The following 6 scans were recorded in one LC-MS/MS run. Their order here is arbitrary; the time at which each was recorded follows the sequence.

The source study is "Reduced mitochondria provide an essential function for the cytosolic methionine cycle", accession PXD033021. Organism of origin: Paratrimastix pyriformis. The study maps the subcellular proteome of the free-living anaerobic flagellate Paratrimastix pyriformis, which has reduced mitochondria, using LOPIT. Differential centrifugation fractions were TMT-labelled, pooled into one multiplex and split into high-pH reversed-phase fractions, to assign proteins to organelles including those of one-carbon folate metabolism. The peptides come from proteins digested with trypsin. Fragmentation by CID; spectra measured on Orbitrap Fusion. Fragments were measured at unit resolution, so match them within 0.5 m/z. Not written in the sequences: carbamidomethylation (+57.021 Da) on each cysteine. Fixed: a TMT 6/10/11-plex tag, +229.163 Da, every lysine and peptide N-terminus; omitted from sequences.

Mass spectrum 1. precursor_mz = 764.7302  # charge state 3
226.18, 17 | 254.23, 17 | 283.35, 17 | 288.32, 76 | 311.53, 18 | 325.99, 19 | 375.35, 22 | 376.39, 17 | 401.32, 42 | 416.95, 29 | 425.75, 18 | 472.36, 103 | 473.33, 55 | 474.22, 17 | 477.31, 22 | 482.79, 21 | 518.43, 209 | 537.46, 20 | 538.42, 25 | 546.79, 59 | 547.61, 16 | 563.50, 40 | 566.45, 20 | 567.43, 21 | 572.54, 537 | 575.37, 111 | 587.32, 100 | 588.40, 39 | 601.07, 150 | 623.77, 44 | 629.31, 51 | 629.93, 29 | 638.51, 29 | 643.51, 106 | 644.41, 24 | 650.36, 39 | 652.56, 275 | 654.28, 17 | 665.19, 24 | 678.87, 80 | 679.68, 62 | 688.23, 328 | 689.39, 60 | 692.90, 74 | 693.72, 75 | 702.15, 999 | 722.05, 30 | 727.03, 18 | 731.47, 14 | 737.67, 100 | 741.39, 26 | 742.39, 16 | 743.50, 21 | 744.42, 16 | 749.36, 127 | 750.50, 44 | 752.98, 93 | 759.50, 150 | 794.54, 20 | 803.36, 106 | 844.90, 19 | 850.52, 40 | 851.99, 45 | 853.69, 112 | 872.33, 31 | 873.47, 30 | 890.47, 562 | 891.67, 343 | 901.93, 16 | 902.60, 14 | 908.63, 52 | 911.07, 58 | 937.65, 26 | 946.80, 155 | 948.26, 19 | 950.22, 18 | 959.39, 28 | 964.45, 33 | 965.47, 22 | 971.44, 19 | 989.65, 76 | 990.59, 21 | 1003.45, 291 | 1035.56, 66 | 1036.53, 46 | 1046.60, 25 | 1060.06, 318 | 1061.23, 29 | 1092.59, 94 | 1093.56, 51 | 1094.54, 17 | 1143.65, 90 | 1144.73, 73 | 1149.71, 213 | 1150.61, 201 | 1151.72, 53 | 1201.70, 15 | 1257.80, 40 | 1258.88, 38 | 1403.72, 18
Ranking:
1) M[Oxidation]CIVTNAGGPGVMATDALIR [high, 99%]
Fragment assignments: b12++ (702.15), y8 (890.47), y11++ (572.54), y6 (688.23), b18++ (1003.45), b11++ (652.56), b9 (1149.71), b7++ (518.43), b17++ (946.80), y7 (759.50), y12++ (601.07), b4 (749.36), b15++ (853.69), b9++ (575.37), b14++ (803.36), b11-H2O++ (643.51), y4 (472.36), y5 (587.32), b8 (1092.59), y11 (1143.65), y2 (288.32), y9 (989.65), b12-H2O++ (692.90), y11 isotope (1144.73), b7 (1035.56), y6 isotope (689.39), b16++ (911.07), b8 isotope (1093.56), y13++ (629.31), b7 isotope (1036.53), b4 isotope (750.50), y3 (401.32), y13 (1257.80), b5 (850.52), b3 (650.36), y5 isotope (588.40), y13 isotope (1258.88), b6 (964.45), y15++ (722.05), y7-H2O (741.39), y10 (1046.60), b6 isotope (965.47), y9 isotope (990.59), y7-H2O isotope (742.39)
RT: 115.8 min

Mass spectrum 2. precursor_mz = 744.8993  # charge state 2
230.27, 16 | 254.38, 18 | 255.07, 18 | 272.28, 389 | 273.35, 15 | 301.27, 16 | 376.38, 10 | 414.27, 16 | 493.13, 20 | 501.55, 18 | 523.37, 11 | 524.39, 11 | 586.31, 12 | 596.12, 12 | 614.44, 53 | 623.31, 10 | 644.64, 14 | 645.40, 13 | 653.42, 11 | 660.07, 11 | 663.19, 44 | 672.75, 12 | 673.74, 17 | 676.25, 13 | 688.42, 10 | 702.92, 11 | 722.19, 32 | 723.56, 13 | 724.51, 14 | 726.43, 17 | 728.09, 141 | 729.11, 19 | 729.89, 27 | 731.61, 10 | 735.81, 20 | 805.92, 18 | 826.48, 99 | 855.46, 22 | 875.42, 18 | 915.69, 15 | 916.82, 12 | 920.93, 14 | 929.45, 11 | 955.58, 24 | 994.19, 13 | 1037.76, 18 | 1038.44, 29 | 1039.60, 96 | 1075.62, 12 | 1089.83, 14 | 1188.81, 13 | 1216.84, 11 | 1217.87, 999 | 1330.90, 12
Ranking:
1) AISLPDEFDPR [high, 99%]
Fragment assignments: b9 (1217.87), y2 (272.28), b6 (826.48), b4 (614.44), y5 (663.19), b7 (955.58), p-H2O++ (735.81)
RT: 114.4 min

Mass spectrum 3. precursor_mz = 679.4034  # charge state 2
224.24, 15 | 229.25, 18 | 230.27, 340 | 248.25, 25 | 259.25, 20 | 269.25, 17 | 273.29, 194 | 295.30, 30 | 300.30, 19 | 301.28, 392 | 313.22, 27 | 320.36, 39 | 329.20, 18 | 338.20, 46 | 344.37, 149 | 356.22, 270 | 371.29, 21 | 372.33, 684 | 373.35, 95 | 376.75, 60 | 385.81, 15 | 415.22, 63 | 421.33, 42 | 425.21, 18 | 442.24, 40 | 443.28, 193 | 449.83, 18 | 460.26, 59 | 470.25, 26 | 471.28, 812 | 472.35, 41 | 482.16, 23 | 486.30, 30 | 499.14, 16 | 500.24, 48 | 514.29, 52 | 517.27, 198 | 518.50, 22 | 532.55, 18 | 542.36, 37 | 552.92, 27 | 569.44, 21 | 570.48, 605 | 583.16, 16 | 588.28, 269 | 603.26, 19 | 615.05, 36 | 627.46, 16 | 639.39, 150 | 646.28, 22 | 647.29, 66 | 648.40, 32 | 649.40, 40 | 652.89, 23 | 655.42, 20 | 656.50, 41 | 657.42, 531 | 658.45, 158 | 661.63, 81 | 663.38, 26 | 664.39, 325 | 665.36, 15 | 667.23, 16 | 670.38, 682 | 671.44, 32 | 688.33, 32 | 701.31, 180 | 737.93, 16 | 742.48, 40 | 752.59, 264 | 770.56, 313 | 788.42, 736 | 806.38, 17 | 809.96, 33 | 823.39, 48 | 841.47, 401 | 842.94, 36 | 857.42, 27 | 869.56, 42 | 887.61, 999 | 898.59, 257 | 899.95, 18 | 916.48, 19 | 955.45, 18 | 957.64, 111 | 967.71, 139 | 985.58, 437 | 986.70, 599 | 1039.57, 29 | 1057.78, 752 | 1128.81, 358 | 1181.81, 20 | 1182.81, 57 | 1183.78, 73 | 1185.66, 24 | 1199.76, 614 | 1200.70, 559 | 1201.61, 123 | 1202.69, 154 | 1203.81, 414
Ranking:
1) AAVVSLAGSPTR [high, 99%]
Fragment assignments: y9 (887.61), b3 (471.28), y11 (1057.78), y8 (788.42), b2 (372.33), p-H2O++ (670.38), b4 (570.48), y10 (986.70), b5 (657.42), b9 (985.58), b7 (841.47), b1 (301.28), b6 (770.56), y3-NH3 (356.22), y6 (588.28), b6-H2O (752.59), b8 (898.59), y5 (517.27), a1 (273.29), a3 or y4-NH3 (443.28), y7 (701.31), b5 isotope (658.45), b5-H2O (639.39), a2 (344.37), b9-H2O (967.71), a9 (957.64), b11 (1183.78), y4 (460.26), y5-NH3 (500.24), y9-H2O (869.56), b3 isotope (472.35), y4-H2O (442.24), a4 (542.36), y11-H2O (1039.57), y2-NH3 (259.25)
RT: 78.1 min

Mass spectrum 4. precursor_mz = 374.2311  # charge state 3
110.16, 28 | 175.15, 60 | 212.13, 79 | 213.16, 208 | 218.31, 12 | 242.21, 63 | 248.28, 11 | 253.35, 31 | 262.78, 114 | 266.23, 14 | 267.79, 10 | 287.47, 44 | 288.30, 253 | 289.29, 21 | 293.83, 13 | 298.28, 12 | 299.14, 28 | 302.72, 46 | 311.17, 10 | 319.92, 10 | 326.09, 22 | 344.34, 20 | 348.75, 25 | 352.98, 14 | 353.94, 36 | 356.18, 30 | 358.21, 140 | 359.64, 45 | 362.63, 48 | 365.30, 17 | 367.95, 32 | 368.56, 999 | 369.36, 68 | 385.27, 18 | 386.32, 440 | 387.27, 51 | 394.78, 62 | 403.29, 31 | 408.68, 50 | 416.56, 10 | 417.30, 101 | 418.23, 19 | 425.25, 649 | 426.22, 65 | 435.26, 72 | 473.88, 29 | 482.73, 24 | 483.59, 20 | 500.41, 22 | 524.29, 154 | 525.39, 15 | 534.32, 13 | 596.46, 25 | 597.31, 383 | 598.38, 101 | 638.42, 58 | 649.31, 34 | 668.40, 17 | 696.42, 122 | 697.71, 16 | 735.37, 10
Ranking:
1) GVPNVHLR [high, 99%]
Fragment assignments: y3 (425.25), b2 (386.32), b4 (597.31), y2 (288.30), y3++ (213.16), y4 (524.29), a2 (358.21), b5 (696.42), y4++ (262.78), b6++ (417.30), b4 isotope (598.38), y3 isotope (426.22), y1 (175.15), y5 (638.42), b2 isotope (387.27), b7++ (473.88), immonium H (110.16), b5++ (348.75), y4 isotope (525.39)
RT: 56.8 min

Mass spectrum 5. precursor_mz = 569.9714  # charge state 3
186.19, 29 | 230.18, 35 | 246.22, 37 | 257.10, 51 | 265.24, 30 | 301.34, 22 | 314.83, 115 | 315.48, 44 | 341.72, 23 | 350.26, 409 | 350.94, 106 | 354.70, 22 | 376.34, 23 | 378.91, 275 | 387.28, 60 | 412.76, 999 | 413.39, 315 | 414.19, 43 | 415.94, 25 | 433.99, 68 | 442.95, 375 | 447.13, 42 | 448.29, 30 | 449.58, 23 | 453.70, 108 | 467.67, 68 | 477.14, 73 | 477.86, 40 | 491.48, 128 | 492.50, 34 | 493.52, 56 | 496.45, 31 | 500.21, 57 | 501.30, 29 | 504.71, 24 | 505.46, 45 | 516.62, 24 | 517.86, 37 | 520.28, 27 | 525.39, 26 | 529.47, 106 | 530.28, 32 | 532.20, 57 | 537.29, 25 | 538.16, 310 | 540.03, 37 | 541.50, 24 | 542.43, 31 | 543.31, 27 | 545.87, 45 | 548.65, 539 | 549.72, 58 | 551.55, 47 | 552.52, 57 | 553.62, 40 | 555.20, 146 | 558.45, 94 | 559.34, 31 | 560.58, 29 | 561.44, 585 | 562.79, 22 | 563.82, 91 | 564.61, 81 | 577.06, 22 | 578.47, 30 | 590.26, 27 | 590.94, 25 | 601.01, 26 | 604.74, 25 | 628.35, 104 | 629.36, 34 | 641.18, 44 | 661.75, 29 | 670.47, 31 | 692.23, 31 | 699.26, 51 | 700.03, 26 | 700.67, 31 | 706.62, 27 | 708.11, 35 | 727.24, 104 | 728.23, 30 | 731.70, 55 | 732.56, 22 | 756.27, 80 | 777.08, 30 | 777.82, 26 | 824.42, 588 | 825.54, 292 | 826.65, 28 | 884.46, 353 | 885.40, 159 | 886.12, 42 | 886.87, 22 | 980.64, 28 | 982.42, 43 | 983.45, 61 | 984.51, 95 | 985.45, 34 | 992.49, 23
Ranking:
1) AAQQAGQPPTPGEAR [high, 99%]
Fragment assignments: y8++ (412.76), y8 (824.42), b5++ (350.26), b7++ (442.95), b7 (884.46), y8 isotope (825.54), b6++ (378.91), b7 isotope (885.40), b8++ (491.48), b4++ (314.83), y5 (529.47), y7 (727.24), b4 (628.35), b6 (756.27), b3 (500.21), y2 (246.22), b4 isotope (629.36), y5 isotope (530.28), y7 isotope (728.23), b1 (301.34)
RT: 48.0 min

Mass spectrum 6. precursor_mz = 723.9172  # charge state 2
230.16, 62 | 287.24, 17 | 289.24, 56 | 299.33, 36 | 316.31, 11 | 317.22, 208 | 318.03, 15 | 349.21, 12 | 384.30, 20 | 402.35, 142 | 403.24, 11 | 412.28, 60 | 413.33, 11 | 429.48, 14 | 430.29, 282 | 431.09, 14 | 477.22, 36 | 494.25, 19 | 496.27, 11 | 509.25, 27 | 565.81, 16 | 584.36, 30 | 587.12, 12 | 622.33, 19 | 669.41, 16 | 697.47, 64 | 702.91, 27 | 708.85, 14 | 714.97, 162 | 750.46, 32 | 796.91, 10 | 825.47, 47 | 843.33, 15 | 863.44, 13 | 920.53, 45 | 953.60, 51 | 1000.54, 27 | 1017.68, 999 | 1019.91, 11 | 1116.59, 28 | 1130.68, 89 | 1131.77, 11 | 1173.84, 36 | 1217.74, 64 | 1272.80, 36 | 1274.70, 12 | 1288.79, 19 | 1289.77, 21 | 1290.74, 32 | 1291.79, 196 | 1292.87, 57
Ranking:
1) SIPGLQQYGVR [high, 99%]
Fragment assignments: y9 (1017.68), b2 (430.29), b1 (317.22), p-H2O++ (714.97), a2 (402.35), y10 (1130.68), b5 (697.47), b2-H2O (412.28), a1 (289.24), b7 (953.60), b6 (825.47), y8 (920.53), b10 (1272.80), y4-NH3 (477.22), b9 (1173.84), y6 (750.46), b4 (584.36), b8 (1116.59), y9-NH3 (1000.54), y4 (494.25), b2 isotope (431.09), y10 isotope (1131.77), b2-H2O isotope (413.33)
RT: 95.1 min